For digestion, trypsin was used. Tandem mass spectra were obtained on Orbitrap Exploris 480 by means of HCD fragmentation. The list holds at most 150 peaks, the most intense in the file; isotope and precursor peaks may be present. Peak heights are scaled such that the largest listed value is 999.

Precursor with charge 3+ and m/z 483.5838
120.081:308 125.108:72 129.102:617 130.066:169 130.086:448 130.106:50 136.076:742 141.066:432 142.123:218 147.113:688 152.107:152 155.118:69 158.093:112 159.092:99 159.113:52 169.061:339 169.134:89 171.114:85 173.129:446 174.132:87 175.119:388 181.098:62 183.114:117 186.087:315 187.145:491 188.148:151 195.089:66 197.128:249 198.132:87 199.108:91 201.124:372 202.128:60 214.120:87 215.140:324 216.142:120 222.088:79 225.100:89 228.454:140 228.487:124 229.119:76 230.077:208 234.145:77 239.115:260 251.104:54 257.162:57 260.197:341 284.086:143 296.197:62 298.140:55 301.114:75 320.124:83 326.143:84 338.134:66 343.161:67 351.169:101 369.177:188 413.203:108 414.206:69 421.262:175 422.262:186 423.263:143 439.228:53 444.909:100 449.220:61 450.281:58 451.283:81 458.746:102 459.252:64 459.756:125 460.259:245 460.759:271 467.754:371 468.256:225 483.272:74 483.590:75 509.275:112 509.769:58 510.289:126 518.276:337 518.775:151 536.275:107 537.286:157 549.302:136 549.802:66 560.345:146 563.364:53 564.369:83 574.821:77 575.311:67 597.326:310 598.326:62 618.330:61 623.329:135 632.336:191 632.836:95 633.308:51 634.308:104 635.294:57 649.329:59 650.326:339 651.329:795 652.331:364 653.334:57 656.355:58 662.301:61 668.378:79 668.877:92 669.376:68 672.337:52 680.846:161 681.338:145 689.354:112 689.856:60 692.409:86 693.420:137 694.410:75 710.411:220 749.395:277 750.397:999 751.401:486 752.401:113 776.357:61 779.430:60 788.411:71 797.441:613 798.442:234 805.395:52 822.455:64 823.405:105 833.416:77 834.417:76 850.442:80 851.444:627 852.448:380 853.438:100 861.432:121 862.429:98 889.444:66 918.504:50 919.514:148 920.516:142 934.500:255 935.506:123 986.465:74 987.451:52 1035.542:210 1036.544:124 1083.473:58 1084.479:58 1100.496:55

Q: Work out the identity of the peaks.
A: 147.113 (y1 +K); 260.197 (y2 +L); 510.289 (y4 +SY); 597.326 (y5 +S); 710.411 (y6 +L); 797.441 (y7 +S); 934.500 (y8 +H); 467.754 (y8 2+); 1035.542 (y9 +T); 518.276 (y9 2+); 574.821 (y10 2+ +L); 632.336 (y11 2+ +D); 689.354 (y12 2+ +N); 186.087 (b2 +AN); 301.114 (b3 +D); 129.102 (y1-H2O); 130.086 (y1-NH3); 779.430 (y7-H2O); 458.746 (y8-H2O 2+); 509.275 (y9-H2O 2+); 509.769 (y9-NH3 2+); 623.329 (y11-H2O 2+); 680.846 (y12-NH3 2+); 169.061 (b2-NH3); 284.086 (b3-NH3); 158.093 (a2); 320.124 (SSY-H2O internal); 338.134 (SSY internal); 343.161 (NDL internal); 439.228 (LTHS internal); 136.076 (Y immonium); 130.106 (y1-H2O iso1); 459.252 (y8-H2O 2+ iso1); 468.256 (y8 2+ iso1); 518.775 (y9 2+ iso1); 598.326 (y5 iso1); 632.836 (y11 2+ iso1); 689.856 (y12 2+ iso1); 798.442 (y7 iso1); 935.506 (y8 iso1); 1036.544 (y9 iso1)

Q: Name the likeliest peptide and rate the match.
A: ANDLTHSLSSYLK [0.99]

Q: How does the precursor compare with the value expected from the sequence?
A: -0.8 ppm, based on a calculated m/z of 483.5842.

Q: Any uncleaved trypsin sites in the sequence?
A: No missed cleavages.

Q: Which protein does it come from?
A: Protein CMSS1 (CMSS1, Q9BQ75), residues 125 to 137.

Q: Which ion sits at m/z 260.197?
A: For m/z 260.197, the assignment is y2: the last 2 residues (LK), charge 1+.